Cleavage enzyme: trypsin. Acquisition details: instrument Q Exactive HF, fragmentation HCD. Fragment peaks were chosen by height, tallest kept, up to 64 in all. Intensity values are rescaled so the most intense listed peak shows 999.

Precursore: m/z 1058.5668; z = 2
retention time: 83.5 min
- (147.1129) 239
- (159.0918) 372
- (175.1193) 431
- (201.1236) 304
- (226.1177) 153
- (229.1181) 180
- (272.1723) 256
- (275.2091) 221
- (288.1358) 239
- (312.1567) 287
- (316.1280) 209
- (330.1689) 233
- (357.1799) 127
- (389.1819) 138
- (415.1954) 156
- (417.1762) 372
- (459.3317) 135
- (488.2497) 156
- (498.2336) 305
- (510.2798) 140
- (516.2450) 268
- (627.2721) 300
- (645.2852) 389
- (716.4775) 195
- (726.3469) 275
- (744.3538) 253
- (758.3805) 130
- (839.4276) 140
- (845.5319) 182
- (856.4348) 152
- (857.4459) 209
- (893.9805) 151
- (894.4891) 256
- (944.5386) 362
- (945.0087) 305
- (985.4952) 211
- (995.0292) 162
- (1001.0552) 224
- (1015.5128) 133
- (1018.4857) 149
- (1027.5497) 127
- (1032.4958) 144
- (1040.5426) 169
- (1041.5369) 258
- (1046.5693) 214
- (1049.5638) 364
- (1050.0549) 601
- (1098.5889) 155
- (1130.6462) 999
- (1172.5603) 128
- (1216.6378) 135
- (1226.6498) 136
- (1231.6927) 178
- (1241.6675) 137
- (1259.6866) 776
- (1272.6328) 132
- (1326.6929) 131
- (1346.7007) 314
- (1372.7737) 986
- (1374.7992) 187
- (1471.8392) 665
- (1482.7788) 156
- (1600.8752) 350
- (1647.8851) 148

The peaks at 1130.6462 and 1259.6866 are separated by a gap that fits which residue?
The residue matching the gap of 129.0404 is glutamate (E), residue mass 129.0426.

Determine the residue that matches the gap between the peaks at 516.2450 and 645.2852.
Gap: 129.0402 | Match: glutamate (E) | Residue mass: 129.0426

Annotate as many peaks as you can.
y1 at 147.1129, immonium W at 159.0918, a2 at 201.1236, b2 at 229.1181, y2 at 275.2091, TW internal at 288.1358, b3-H2O at 312.1567, WE internal at 316.1280, b3 at 330.1689, WEV internal at 415.1954, TWE internal at 417.1762, y4 at 459.3317, a4 at 488.2497, b4-H2O at 498.2336, b4 at 516.2450, b5-H2O at 627.2721, b5 at 645.2852, y6 at 716.4775, b6-H2O at 726.3469, b6 at 744.3538, b7-H2O at 839.4276, b7 at 857.4459, y15^2 at 893.9805, y15^2 13C at 894.4891, b17^2 at 985.4952, prec-H2O^2 at 1049.5638, prec-NH3^2 at 1050.0549, y10 at 1130.6462, b10 at 1172.5603, y11-H2O at 1241.6675, y11 at 1259.6866, y12 at 1372.7737, y13 at 1471.8392, y14 at 1600.8752

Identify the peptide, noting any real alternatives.
EVTWEVLEGEVEKEALKK
How sure: near certain, 99%

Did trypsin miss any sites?
2 found, after K13 and K17.

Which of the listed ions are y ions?
y1, y2, y4, y6, y10, y11, y12, y13, y14 and y15.

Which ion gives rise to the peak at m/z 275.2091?
m/z 275.2091 is y2: the last 2 residues (KK), charge 1+.